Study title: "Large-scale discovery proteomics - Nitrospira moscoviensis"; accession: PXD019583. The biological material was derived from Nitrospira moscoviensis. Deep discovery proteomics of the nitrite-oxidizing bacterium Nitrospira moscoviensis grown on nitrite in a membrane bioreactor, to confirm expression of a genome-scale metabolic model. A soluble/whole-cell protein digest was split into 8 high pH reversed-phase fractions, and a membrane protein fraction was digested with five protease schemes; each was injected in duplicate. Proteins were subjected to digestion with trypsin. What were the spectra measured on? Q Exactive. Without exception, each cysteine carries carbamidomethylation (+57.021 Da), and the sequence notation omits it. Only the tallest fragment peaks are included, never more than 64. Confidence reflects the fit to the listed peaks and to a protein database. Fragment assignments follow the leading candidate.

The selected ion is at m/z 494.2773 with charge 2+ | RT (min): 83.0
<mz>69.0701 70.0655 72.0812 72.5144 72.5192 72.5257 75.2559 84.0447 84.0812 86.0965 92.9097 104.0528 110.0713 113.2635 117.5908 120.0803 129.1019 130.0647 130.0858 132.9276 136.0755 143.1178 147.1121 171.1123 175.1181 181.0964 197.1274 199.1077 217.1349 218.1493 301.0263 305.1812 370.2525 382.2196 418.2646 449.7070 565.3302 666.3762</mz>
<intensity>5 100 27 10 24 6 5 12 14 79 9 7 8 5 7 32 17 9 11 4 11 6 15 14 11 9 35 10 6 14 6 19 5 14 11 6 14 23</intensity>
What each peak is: y1+ +K at 147.1121, y2+ +A at 218.1493, y3+ +S at 305.1812, y4+ +L at 418.2646, y5+ +F at 565.3302, y6+ +T at 666.3762, y7++ +P at 382.2196, y1-H2O+ at 129.1019, y1-NH3+ at 130.0858, a1+ at 84.0447, a2+ at 197.1274, internal PT-CO at 171.1123, internal PT-H2O at 181.0964, internal PT at 199.1077, imm P at 70.0655, imm K-NH3 at 84.0812, imm L/I at 86.0965, imm F at 120.0803
Best hit: (pyro)-QLPTFLSAK
How sure: firm, 99%
Error: -3.7 ppm; Source protein: Regulator of SigK (NITMOv2_2458, A0A0K2GD38); Residues: 300-308; Taxon: Nitrospira moscoviensis; Measured neutral mass: 986.540 Da